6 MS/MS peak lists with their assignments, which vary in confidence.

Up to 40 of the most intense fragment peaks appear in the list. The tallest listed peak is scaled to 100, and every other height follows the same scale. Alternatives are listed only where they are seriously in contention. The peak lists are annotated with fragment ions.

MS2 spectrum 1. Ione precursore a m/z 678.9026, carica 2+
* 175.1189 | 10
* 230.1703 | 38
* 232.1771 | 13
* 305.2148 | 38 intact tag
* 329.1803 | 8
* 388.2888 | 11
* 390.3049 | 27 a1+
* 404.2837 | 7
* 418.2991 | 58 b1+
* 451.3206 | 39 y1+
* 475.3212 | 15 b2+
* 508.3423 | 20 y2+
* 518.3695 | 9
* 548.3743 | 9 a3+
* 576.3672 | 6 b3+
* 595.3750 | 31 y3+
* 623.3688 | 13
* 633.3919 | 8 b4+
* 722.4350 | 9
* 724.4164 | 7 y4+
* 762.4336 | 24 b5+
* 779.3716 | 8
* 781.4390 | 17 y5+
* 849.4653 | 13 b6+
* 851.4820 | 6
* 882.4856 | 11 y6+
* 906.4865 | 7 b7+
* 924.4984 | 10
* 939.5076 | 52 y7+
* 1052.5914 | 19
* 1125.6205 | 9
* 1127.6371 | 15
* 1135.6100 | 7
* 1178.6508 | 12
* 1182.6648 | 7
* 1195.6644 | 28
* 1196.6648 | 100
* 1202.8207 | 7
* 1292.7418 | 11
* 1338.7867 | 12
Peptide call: (tmtpro)-LGTGESGK(tmtpro)
P(correct): 99%
Competing matches: none found

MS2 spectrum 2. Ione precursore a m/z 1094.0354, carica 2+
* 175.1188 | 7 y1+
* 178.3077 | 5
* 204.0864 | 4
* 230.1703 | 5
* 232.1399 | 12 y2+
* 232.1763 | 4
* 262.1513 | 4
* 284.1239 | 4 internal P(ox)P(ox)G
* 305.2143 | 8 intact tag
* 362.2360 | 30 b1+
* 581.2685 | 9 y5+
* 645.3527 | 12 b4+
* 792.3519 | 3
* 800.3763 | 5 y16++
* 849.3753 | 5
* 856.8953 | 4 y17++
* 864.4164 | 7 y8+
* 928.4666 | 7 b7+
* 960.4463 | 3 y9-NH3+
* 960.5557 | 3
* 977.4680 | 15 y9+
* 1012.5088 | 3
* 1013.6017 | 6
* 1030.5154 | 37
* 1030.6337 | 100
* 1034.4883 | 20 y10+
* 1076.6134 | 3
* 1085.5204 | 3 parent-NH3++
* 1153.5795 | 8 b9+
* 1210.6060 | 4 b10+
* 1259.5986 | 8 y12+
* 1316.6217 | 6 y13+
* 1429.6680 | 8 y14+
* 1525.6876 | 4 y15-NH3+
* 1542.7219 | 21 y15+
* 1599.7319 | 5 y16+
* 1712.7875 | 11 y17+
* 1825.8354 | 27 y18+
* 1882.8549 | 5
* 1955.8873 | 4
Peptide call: (tmtpro)-GP(ox)P(ox)GP(ox)P(ox)GPQGP(ox)P(ox)GIGYEGR
P(correct): 75%
Competing matches: none found

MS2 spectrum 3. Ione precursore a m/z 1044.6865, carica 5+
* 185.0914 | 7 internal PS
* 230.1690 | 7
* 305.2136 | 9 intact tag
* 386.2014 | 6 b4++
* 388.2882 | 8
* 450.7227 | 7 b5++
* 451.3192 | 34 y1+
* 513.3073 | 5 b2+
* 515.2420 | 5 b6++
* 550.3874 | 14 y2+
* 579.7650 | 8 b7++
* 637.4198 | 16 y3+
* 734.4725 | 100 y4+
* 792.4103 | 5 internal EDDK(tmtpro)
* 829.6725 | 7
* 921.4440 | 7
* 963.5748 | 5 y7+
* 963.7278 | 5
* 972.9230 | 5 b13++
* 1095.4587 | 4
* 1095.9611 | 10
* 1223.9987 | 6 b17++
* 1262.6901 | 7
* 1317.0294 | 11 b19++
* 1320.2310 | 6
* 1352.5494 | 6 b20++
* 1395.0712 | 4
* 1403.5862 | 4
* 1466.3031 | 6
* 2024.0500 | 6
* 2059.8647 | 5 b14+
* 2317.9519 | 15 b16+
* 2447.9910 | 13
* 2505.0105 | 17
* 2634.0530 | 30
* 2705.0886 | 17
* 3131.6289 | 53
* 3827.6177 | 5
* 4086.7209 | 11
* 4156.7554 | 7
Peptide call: (tmtpro)-AHEEEEEEEEENRDEEEGEATTEEDDK(tmtpro)EEAVASAPSVK(tmtpro) picked at isotope +2
P(correct): 90%
Competing matches: none found

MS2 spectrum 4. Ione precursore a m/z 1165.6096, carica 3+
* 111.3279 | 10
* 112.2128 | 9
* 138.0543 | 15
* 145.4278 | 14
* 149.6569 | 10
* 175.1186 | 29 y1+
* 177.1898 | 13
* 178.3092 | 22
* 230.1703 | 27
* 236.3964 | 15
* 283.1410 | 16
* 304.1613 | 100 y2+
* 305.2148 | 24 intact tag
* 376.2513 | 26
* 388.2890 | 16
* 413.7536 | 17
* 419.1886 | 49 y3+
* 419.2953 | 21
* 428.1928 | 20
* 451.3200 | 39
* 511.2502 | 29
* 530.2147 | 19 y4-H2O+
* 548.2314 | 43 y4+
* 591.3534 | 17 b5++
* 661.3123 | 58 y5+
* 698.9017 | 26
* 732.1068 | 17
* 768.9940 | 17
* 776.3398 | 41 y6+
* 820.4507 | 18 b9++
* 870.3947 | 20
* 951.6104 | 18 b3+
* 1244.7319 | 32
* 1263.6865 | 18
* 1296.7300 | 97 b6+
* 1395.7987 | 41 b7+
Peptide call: [+304.2071]-VK[+304.2071]DTEDVPM[+15.9949]ILVGN[+0.9840]K[+304.2071]C[+45.9877]DLEDER picked at isotope +1
P(correct): 70%
Competing matches: [+304.2071]-VK[+304.2071]DTEDVPM[+15.9949]ILVGNK[+304.2071]C[+45.9877]DLEDER picked at isotope +2 - 15%; [+304.2071]-VK[+304.2071]DTEDVP[+15.9949]MILVGNK[+304.2071]C[+45.9877]DLEDER picked at isotope +2 - 5%

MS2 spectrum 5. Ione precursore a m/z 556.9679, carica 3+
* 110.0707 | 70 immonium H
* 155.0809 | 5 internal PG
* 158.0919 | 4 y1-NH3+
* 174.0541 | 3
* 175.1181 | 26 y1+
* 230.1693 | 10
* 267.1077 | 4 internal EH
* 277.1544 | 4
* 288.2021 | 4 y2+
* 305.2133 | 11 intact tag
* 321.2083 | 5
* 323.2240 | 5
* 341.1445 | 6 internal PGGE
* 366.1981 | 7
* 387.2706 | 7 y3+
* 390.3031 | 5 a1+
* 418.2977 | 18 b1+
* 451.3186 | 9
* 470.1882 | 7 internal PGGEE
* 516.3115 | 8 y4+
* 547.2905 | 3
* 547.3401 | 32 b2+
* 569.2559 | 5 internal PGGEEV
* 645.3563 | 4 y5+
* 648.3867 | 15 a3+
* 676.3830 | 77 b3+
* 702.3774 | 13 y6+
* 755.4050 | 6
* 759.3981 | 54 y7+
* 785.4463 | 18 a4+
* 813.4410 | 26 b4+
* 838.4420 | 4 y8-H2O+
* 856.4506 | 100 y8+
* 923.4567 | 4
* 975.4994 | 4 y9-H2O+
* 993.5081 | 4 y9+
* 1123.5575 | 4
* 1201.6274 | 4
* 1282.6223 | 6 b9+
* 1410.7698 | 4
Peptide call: (tmtpro)-LEEHPGGEEVLR
P(correct): 99%
Competing matches: none found

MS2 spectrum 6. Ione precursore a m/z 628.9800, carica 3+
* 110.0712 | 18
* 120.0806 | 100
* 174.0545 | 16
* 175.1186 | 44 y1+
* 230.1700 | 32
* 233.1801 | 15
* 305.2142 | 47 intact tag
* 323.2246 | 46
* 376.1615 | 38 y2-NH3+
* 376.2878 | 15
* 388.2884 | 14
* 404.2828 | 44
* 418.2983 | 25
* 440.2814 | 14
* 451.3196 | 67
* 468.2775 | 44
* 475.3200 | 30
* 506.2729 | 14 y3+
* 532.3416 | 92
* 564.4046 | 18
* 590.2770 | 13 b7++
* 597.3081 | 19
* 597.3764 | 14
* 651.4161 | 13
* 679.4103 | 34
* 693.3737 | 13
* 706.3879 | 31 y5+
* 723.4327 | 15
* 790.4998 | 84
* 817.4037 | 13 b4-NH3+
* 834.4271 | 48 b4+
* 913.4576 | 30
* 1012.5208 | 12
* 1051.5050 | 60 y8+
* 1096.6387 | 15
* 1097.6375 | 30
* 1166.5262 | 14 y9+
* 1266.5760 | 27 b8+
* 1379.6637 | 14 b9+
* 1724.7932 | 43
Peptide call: (tmtpro)-REEDSEESLLW(diox)R
P(correct): 90%
Competing matches: none found

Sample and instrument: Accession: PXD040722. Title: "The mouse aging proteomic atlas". The sample was obtained from Mus musculus. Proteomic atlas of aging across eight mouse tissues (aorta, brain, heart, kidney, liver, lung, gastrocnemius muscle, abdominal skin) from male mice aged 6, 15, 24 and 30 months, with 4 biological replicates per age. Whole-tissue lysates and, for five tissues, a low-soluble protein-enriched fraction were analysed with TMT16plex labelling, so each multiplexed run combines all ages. The protein sample was treated with trypsin for digestion. MS used: Orbitrap Fusion Lumos.